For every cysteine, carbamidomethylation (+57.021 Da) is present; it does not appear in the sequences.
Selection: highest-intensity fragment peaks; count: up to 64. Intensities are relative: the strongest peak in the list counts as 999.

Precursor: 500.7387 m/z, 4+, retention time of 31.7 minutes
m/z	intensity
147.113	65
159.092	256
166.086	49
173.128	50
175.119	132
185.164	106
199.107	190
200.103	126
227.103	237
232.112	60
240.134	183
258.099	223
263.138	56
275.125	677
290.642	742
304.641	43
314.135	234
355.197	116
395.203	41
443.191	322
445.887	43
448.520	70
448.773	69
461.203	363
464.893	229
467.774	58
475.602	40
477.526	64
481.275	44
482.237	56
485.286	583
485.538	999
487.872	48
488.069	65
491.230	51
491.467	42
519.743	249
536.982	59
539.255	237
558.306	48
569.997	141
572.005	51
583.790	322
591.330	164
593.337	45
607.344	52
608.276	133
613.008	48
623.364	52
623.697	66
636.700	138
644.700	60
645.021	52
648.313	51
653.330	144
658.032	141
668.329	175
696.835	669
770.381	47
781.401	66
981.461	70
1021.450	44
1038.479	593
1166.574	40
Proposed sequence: HHWFPEKPCK[+114.0429]GSGYR
Estimated confidence: confident
Elemental formula: C90H126N28O23S
Explained intensity: 48%
From protein: Protein BTG1 (Btg1, P62325)
Protein's organism: Mus musculus
Precursor neutral mass: 1998.926 Da
Stretches of unproven order: P8-C9, G13-Y14
Labelled peaks: b2 (275.125); y11++ (696.835); y8 (1038.479); b3 (461.203); b3-H2O (443.191); y9++ (583.790); Imm-W (159.092); y8++ (519.743); int PE (227.103); y5 (539.255); y11+++ (464.893); int PE-CO (199.107); b4 (608.276); y1 (175.119); int PEK (355.197); y6 (781.401); y4 (482.237); y10++ (648.313); y12++ (770.381); y8-NH3 (1021.450); b4++ (304.641); y3 (395.203); y9 (1166.574)

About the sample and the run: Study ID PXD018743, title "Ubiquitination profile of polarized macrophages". Sample origin: Mus musculus. Recorded for this sample: material: macrophages; treatment: vehicle (PBS); extract: K-ε-GG ubiquitin remnant peptide enrichment. The digest was prepared with trypsin. MS2 spectra: HCD, acquired on Q Exactive.